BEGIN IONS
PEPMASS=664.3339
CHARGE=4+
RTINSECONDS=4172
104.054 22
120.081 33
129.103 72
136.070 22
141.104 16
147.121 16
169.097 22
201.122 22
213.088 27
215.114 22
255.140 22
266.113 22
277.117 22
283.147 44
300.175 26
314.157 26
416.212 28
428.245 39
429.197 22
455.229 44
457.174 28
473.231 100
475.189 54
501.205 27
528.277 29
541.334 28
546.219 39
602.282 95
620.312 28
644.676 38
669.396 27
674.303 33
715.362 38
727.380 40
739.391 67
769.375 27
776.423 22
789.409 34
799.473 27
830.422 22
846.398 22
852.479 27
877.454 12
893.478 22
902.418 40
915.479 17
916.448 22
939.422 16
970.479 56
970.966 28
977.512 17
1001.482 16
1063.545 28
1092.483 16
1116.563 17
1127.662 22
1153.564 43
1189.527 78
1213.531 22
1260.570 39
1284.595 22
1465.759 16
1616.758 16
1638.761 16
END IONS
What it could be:
* ADIEVKAPDVDIKAPDFDIEGPDGK (good)
Modified residues: none
Elemental formula: C117H184N28O42
Monoisotopic mass: 2653.3123 Da
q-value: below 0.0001
Measured neutral mass: 2653.306 Da
Assigned peaks:
ion	m/z
y4	416.212
y5	473.231
y6	602.282
y7	715.362
y10	1092.483
y11	1189.527
y12	1260.570
y15	1616.758
b4	429.197
b5	528.277
b11	1153.564
b18^2	970.479
y1-H2O	129.103
y5-H2O	455.229
b16-H2O^2	830.422
internal EVKA	428.245
imm(F)	120.081

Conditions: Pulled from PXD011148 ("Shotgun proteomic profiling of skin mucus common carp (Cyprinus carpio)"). Species: Cyprinus carpio. The sample: material: skin mucus; treatment: Ichthyophthirius multifiliis exposure by cohabitation; time: 1 day post-exposure; group: exposed 1 day. Cleavage enzyme: trypsin. Run on TripleTOF 5600.